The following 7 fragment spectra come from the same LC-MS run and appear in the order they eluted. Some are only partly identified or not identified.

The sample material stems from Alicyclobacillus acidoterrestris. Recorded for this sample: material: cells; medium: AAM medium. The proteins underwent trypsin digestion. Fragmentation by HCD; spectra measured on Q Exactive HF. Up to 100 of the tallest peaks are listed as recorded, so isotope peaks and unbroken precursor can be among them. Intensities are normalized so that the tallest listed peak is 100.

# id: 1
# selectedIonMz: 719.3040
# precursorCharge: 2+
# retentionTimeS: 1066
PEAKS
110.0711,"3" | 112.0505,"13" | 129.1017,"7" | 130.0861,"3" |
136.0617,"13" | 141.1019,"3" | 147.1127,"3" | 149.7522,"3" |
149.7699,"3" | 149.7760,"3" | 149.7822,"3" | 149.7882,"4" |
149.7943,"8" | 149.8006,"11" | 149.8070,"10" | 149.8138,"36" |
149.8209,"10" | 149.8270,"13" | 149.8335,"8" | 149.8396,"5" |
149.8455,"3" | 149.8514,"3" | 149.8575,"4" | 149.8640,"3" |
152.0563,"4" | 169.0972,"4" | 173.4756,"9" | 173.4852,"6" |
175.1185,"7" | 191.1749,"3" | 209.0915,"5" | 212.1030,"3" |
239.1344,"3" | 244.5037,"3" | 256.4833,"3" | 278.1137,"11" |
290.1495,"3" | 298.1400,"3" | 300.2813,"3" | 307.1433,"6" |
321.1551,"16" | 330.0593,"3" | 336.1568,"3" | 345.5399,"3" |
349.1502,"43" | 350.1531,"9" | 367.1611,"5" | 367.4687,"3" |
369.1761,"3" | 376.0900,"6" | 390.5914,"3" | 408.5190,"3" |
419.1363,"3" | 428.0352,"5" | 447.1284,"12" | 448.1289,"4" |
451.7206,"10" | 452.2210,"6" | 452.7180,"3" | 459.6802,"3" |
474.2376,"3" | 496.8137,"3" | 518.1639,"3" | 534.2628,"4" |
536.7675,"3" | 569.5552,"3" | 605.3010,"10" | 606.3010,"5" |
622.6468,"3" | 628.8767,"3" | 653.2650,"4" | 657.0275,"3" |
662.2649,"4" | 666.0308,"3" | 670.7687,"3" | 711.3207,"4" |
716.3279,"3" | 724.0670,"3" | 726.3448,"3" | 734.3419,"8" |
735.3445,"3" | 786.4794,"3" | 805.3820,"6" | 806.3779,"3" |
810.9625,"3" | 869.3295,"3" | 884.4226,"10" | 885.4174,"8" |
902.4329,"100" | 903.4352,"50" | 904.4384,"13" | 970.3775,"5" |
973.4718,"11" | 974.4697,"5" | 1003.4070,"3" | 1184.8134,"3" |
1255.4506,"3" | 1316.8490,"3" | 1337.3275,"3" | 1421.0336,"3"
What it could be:
1. EPS(+79.97)AAPAEAASSNR | 99%
Annotation: y9 (902.43); y9 13C (903.44); y9 13C2 (904.44); b4-H2O (447.13); y10 (973.47); y9++ (451.72); y6 (605.30); y9-H2O (884.42); y7 (734.34); y1 (175.12); y8 (805.38); y9++ 13C (452.22); b3-H2O (376.09); b4-H3PO4 (367.16); y6 13C (606.30); b2-H2O (209.09); y10 13C (974.47); y5 (534.26); b4-H2O 13C (448.13); y7 13C (735.34); int APAE (369.18); int PAE (298.14); b5-H2O (518.16); y8 13C (806.38); y7-H2O (716.33)

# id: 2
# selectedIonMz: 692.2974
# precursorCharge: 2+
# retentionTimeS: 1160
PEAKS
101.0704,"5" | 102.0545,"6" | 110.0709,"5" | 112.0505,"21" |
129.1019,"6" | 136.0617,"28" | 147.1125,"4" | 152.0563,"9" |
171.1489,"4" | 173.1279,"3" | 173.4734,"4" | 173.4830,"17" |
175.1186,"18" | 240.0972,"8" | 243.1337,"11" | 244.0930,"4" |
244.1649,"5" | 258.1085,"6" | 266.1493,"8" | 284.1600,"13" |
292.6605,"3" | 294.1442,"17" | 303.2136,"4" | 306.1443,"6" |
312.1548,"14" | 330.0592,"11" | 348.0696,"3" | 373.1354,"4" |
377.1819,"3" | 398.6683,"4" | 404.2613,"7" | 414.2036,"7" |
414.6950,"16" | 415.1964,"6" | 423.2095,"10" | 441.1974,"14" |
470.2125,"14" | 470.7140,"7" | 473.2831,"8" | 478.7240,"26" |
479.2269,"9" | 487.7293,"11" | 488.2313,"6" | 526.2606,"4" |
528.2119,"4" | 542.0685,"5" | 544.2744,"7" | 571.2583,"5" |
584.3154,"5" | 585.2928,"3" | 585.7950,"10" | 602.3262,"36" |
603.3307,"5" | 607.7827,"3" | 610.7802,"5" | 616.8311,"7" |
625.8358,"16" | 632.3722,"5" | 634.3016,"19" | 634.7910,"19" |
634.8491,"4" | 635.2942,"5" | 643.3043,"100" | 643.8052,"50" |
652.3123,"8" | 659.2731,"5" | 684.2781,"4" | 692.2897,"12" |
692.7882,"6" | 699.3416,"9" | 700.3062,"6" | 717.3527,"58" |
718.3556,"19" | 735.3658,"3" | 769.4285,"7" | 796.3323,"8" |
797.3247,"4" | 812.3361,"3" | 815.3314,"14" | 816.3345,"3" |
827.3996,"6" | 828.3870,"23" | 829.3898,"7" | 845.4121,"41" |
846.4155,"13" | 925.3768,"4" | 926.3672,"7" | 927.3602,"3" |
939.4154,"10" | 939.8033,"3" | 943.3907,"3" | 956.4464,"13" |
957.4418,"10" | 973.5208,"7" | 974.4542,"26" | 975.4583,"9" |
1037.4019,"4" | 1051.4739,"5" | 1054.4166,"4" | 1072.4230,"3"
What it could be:
1. (-17.03)-QSIEQDES(+79.97)TKR | 85%
Annotation: prec-H3PO4++ (643.30); y6-H3PO4 (717.35); prec-H3PO4++ 13C (643.81); y7-H3PO4 (845.41); y5-H3PO4 (602.33); y8-H3PO4 (974.45); y6-H3PO4 13C (718.36); y1 (175.12); b3-H2O (294.14); b4 (441.20); b3 (312.15); y6 (815.33); y7-H3PO4 13C (846.42); a3 (284.16); prec++ (692.29); y8-H3PO4++ (487.73); int IE (243.13); y7-H3PO4++ (423.21); y8-H3PO4 13C (975.46); y4-H3PO4 (473.28); int EQ-H2O (240.10); y9-H3PO4++ (544.27); y3 (404.26); y7-NH3 (926.37); y8-H3PO4++ 13C (488.23); Imm-E (102.05); y5 (700.31); prec++ 13C (692.79); int EQ (258.11); Imm-Q (101.07); y5-H3PO4 13C (603.33); y4 (571.26); y2 (303.21); int EQD (373.14); b6 (684.28); y6-H2O (797.32); y8-H2O (1054.42); int QD (244.09); y7-H2O (925.38); y7 (943.39); y6 13C (816.33); y8 (1072.42)

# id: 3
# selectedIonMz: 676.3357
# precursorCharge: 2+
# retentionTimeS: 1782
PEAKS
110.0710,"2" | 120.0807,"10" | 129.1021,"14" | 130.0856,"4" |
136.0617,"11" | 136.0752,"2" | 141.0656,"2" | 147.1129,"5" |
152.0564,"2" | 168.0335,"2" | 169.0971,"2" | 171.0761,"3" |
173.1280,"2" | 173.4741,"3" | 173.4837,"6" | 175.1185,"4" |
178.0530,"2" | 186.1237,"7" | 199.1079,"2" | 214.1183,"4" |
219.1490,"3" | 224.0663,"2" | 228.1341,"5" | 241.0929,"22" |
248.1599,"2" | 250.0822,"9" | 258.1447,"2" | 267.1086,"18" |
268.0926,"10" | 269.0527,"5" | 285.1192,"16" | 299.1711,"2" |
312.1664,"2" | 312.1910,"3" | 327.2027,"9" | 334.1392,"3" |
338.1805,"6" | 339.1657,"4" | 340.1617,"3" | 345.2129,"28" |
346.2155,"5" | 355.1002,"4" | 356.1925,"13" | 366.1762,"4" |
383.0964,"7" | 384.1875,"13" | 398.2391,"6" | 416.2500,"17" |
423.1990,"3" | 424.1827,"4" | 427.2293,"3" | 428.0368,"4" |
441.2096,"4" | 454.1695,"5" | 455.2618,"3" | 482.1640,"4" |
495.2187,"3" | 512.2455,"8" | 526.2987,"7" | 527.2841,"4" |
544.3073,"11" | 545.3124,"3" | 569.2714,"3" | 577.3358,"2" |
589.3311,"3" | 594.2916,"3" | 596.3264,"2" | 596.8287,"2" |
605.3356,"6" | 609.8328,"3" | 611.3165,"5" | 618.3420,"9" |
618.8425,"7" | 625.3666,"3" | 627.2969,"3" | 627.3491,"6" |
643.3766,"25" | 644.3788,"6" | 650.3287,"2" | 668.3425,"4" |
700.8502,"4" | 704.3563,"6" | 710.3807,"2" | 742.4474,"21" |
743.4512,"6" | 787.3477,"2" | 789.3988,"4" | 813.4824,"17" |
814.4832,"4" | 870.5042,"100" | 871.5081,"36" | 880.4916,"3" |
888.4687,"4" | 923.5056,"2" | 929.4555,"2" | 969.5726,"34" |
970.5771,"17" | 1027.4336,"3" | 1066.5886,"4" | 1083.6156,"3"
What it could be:
1. ST(+79.97)NVGAVVQAPTK | 65%
2. S(+79.97)TNVGAVVQAPTK | 35%
These differ only in where the modification sits.
Annotation for the leading candidate: y9 (870.50); y9 13C (871.51); y10 (969.57); y3 (345.21); y6 (643.38); y7 (742.45); y8 (813.48); y4 (416.25); y10 13C (970.58); b3-H3PO4 (285.12); y1-H2O (129.10); b4-H3PO4 (384.19); y5 (544.31); y3-H2O (327.20); b6-H3PO4 (512.25); b3 (383.10); y5-H2O (526.30); int NV-CO (186.12); prec-H3PO4++ (627.35); y7 13C (743.45); y6 13C (644.38); y4-H2O (398.24); int VQ (228.13); y1 (147.11); b2 (269.05); a4 (454.17); b7-H3PO4 (611.32); y3 13C (346.22); b5-H3PO4 (441.21); a3 (355.10); y8 13C (814.48); y5-NH3 (527.28); int NV (214.12); y11-NH3 (1066.59); b4 (482.16); y1-NH3 (130.09); y11 (1083.62); b2-H3PO4 (171.08); y6-H2O (625.37); y5 13C (545.31); int AP (169.10); b8-H3PO4 (710.38); int VQA (299.17); y2 (248.16); int PT (199.11)

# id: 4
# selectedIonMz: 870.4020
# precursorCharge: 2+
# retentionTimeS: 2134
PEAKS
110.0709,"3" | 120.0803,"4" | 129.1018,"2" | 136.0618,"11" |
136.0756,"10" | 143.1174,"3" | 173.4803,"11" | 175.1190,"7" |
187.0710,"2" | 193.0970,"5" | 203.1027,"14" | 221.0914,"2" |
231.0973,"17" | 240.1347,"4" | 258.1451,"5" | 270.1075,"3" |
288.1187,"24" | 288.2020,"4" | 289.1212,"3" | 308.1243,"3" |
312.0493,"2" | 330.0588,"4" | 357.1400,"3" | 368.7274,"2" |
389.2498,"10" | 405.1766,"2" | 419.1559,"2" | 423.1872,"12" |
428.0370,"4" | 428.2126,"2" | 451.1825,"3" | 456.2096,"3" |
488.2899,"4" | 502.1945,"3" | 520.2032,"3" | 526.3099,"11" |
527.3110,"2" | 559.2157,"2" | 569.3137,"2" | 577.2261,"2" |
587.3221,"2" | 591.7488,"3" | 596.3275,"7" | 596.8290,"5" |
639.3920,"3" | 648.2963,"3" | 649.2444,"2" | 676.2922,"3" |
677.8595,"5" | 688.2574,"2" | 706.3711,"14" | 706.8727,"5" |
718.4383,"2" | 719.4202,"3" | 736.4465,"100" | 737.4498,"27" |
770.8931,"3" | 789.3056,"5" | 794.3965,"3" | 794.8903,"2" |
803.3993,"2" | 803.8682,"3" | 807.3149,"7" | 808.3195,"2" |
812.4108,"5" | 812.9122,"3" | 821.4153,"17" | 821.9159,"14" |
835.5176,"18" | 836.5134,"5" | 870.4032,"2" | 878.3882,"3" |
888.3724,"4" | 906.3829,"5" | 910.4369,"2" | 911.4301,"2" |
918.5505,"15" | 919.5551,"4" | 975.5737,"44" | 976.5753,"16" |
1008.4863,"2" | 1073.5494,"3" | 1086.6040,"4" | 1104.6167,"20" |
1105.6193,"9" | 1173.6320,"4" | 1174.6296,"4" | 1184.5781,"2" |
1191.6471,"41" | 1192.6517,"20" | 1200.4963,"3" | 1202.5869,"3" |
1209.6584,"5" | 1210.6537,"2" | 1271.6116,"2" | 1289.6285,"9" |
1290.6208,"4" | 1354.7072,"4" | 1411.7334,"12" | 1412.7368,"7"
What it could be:
1. TEGYSEGT(+79.97)VPLHTLR | 99%
Annotation: y6 (736.45); y9-H3PO4 (975.57); y11-H3PO4 (1191.65); y6 13C (737.45); b3 (288.12); y10-H3PO4 (1104.62); y11-H3PO4 13C (1192.65); y7 (835.52); b2 (231.10); prec-H3PO4++ (821.42); y9-H3PO4 13C (976.58); y8-H3PO4 (918.55); a2 (203.10); prec-H3PO4++ 13C (821.92); y13-H3PO4++ (706.37); a4 (423.19); y13-H3PO4 (1411.73); y4 (526.31); y3 (389.25); Imm-Y (136.08); y11 (1289.63); y10-H3PO4 13C (1105.62); y1 (175.12); y11-H3PO4++ (596.33); y13-H3PO4 13C (1412.74); b8-H3PO4 (807.31); y13-H3PO4++ 13C (706.87); y12-H3PO4++ (677.86); int GY-CO (193.10); y11-H3PO4++ 13C (596.83); y7 13C (836.51); b9-H3PO4 (906.38); y11 13C (1290.62); y2 (288.20); y8-H3PO4 13C (919.56); y12-H3PO4 (1354.71); y9-H3PO4++ (488.29); y9 (1073.55); y5 (639.39); b4 (451.18); Imm-H (110.07); b5-H2O (520.20); int GYS (308.12); b3 13C (289.12); y6-NH3 (719.42); y14-H3PO4++ (770.89); b3-H2O (270.11); y10 (1202.59); y10-H2O (1184.58); b8-H3PO4 13C (808.32); y6-H2O (718.44); b6-H2O (649.24); int EG (187.07); int GY (221.09); y4 13C (527.31); prec++ (870.40); y11-H2O (1271.61)

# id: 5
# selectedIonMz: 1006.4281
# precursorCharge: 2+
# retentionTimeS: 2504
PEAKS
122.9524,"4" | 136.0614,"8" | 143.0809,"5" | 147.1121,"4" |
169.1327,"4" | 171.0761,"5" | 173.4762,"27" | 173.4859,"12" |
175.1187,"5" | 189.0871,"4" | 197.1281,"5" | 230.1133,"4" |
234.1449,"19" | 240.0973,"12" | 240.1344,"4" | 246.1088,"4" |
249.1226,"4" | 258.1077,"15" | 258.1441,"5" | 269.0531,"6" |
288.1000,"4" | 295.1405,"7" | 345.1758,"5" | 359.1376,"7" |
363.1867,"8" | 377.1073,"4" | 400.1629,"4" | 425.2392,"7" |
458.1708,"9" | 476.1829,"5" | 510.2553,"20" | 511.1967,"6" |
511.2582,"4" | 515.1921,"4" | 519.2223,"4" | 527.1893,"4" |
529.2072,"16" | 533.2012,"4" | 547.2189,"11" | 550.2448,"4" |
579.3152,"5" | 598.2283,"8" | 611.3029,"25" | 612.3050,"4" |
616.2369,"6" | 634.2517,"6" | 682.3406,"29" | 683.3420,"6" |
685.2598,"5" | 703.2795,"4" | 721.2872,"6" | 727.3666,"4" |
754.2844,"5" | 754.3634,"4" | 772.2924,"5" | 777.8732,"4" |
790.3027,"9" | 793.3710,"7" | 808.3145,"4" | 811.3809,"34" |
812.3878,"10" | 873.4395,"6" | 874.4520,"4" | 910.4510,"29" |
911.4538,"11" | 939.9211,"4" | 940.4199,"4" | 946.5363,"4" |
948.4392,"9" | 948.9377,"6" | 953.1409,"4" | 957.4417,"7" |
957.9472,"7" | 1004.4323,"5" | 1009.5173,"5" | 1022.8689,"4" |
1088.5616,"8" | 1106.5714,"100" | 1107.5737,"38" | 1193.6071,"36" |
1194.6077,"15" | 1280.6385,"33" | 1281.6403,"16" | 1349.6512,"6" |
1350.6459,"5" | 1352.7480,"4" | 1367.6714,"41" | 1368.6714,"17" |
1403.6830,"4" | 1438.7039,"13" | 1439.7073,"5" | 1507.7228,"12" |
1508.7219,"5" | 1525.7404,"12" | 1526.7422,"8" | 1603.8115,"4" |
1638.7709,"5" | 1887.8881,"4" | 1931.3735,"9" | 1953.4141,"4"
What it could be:
1. TSSMS(+79.97)ASSSPVVEATFESK | 50%
2. TS(+79.97)SMSASSSPVVEATFESK | 25%
3. TSS(+79.97)MSASSSPVVEATFESK | 20%
4. T(+79.97)SSMSASSSPVVEATFESK | 5%
These differ only in where the modification sits.
Annotation for the leading candidate: y10 (1106.57); y13 (1367.67); y10 13C (1107.57); y11 (1193.61); y7 (811.38); y12 (1280.64); y6 (682.34); y8 (910.45); y5 (611.30); y4 (510.26); y2 (234.14); y13 13C (1368.67); y12 13C (1281.64); b3-H2O (258.11); y11 13C (1194.61); y14 (1438.70); y15-H3PO4 (1507.72); b6-H3PO4 (547.22); y8 13C (911.45); y7 13C (812.39); y3 (363.19); y10-H2O (1088.56); int PVVE (425.24); prec-H3PO4++ (957.44); y7-H2O (793.37); prec-H3PO4++ 13C (957.95); b7-H3PO4 (634.25); y6 13C (683.34); y13-H2O (1349.65); b8-H3PO4 (721.29); b2-H2O (171.08); y3-H2O (345.18); int PV (197.13); y9 (1009.52); b11-H3PO4 (1004.43); y15-H3PO4 13C (1508.72); y16-H3PO4 (1638.77); y13-H2O 13C (1350.65); b5-H3PO4 (476.18); y14 13C (1439.71); y5 13C (612.31); b2 (189.09); int TF (249.12); y4 13C (511.26); b9-H3PO4 (808.31); y15-H3PO4++ (754.36); int PV-CO (169.13); y1 (147.11); int ASS (246.11)

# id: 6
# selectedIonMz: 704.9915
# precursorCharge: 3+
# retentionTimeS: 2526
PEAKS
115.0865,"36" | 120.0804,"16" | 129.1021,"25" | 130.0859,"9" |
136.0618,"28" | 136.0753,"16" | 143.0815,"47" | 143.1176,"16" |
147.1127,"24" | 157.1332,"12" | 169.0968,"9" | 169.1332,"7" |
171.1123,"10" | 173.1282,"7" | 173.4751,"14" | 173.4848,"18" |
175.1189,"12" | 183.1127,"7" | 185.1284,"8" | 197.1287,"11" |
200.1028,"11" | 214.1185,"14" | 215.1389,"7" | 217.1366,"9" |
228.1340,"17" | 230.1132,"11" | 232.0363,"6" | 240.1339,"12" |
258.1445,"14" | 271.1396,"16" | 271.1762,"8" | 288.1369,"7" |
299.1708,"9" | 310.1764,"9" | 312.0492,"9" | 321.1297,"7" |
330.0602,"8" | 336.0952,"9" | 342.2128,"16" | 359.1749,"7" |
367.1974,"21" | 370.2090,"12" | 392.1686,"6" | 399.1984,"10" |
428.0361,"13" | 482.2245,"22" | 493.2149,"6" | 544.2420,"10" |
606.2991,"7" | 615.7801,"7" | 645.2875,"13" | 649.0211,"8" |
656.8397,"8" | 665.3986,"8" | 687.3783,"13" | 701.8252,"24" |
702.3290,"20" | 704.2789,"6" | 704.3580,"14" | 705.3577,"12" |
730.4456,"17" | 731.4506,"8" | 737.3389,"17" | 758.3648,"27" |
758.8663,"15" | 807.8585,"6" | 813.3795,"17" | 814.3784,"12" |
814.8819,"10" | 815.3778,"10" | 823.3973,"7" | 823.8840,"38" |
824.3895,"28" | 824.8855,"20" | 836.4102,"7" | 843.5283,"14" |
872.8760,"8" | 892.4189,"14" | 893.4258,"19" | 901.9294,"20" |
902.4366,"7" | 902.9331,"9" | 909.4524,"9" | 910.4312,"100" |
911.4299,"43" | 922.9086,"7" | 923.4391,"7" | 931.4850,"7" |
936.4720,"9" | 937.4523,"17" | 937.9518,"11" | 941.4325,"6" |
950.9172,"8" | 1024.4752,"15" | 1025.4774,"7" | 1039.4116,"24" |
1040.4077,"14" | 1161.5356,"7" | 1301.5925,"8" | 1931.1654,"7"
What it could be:
1. AAAGVMITAS(+79.97)HNPPAYNGYK | 45%
2. AAAGVMIT(+79.97)ASHNPPAYNGYK | 40%
These differ only in where the modification sits.
Annotation for the leading candidate: b2 (143.08); a2 (115.09); y1-H2O (129.10); y1 (147.11); y3 (367.20); int AGV (228.13); a5 (342.21); b4 (271.14); Imm-Y (136.08); b3 (214.12); y8-NH3 (892.42); b5 (370.21); int AAG (200.10); int AAGV (299.17); y1-NH3 (130.09); y8 (909.45); y2 (310.18); y15-H3PO4++ (823.40); int AGVM (359.17); int GVM (288.14); b16-H2O++ (807.86)

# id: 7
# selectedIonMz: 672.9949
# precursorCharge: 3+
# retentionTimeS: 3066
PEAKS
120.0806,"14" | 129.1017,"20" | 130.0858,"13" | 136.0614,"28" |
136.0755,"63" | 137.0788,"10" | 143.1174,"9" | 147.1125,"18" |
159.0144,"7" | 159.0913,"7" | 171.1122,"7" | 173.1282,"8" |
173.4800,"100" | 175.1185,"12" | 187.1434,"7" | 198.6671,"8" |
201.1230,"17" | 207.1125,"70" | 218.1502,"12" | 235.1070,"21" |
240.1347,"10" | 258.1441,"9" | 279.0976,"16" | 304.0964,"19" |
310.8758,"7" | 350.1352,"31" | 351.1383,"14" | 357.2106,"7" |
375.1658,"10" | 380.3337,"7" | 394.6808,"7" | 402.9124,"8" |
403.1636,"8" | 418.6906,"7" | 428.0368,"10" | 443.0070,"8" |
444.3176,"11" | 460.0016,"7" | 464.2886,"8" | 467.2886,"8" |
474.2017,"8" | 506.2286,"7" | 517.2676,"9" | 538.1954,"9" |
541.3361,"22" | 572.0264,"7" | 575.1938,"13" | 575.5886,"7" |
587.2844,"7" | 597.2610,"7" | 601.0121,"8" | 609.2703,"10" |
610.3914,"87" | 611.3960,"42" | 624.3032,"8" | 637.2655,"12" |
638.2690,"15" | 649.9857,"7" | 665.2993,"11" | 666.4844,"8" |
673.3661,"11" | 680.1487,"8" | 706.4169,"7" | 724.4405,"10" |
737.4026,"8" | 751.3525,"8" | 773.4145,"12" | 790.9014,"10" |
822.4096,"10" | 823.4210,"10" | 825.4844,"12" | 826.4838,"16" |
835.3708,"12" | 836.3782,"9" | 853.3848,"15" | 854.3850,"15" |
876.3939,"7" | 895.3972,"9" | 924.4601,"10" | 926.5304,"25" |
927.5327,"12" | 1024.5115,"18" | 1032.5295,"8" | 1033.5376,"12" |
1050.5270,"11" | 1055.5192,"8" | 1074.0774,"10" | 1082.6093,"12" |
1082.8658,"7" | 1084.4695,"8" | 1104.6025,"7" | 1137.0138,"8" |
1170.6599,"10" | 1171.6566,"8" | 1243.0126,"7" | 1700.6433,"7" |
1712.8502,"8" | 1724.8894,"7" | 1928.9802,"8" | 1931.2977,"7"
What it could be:
1. AYDMGVLSGVTTNPS(+79.97)LIAK | 99%
Annotation: y6-H3PO4 (610.39); a2 (207.11); Imm-Y (136.08); y6-H3PO4 13C (611.40); b3 (350.14); y9-H3PO4 (926.53); b2 (235.11); y1-H2O (129.10); int DMG (304.10); y1 (147.11); y9 (1024.51); y2-NH3 (201.12); b3 13C (351.14); y1-NH3 (130.09); y8-H3PO4 (825.48); b6 (637.27); y2 (218.15); y11-H3PO4 (1082.61); y9-H3PO4 13C (927.53); y4 (444.32); a6 (609.27); y7 (822.41); Imm-Y 13C (137.08); int LSG-H2O (240.13); y7-H3PO4 (724.44); int LSG (258.14); b5 (538.20); int DMGV (403.16); int GVLS (357.21); b9-H2O (876.39)